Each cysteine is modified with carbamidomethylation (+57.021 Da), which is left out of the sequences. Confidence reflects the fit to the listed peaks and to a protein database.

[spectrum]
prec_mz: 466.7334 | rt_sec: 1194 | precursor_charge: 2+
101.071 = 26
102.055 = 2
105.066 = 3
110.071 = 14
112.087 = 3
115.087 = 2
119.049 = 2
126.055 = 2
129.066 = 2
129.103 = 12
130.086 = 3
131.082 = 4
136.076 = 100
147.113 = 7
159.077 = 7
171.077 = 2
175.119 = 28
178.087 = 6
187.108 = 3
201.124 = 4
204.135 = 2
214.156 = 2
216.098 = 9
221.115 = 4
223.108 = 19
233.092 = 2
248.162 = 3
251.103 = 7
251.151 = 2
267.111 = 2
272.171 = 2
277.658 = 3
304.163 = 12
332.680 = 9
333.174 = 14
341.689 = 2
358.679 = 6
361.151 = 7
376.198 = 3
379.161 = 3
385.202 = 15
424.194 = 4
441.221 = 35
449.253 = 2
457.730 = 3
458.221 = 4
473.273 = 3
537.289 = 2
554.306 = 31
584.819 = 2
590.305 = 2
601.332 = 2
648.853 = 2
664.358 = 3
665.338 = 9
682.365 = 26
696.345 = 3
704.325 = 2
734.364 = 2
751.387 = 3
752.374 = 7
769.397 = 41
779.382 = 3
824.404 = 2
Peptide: YSQIHER
Conf.: 0.99
Other possibilities: none
Formula: C40H61N13O13
Precursor mass error: +1.1 ppm
Share of listed intensity explained: 81%
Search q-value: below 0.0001
Identified fragments:
101.071: Imm-Q
102.055: Imm-E
110.071: Imm-H
112.087: Imm-R-NH3
136.076: Imm-Y
175.119: y1
216.098: internal-SQ
223.108: a2
233.092: b2-H2O
251.103: b2
251.151: internal-IH
267.111: internal-HE
277.658: y4(2+)
304.163: y2
332.680: y5-H2O(2+)
333.174: y5-NH3(2+)
341.689: y5(2+)
361.151: b3-H2O
376.198: y6-H2O(2+)
379.161: b3
385.202: y6(2+)
424.194: y3-NH3
441.221: y3
457.730: parent-H2O(2+)
458.221: parent-NH3(2+)
554.306: y4
664.358: y5-H2O
665.338: y5-NH3
682.365: y5
751.387: y6-H2O
752.374: y6-NH3
769.397: y6

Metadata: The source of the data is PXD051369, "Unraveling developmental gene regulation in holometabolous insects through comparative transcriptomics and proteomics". Material from Bombyx mori was analysed. Experimental condition: material: whole animal; time: pupa, day 3 post-pupation; stage: pupa. The digesting enzyme was trypsin. For these measurements the instrument was Orbitrap Exploris 480 and fragmentation was done by HCD.